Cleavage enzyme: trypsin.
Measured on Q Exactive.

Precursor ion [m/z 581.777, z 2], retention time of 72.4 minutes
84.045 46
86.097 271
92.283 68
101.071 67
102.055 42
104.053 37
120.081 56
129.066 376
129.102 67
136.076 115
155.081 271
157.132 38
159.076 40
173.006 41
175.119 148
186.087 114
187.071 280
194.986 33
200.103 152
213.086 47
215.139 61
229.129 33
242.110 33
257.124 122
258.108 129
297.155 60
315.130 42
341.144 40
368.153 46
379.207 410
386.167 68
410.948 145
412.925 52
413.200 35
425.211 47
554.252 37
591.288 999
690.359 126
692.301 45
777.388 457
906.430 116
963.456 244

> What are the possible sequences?
  AGAGESVPDGFR (firm)

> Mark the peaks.
84.045 imm. E-H2O
101.071 a(2)
102.055 imm. E
120.081 imm. F
129.066 b(2)
159.076 int. GE-CO
175.119 y(1)
186.087 int. GAG
187.071 int. GE
200.103 b(3)
213.086 int. PD
229.129 a(4)
257.124 b(4)
258.108 int. AGE
315.130 int. GAGE
368.153 b(5)-H2O
379.207 y(3)
386.167 b(5)
413.200 int. ESVP
554.252 b(7)-H2O
591.288 y(5)
690.359 y(6)
777.388 y(7)
906.430 y(8)
963.456 y(9)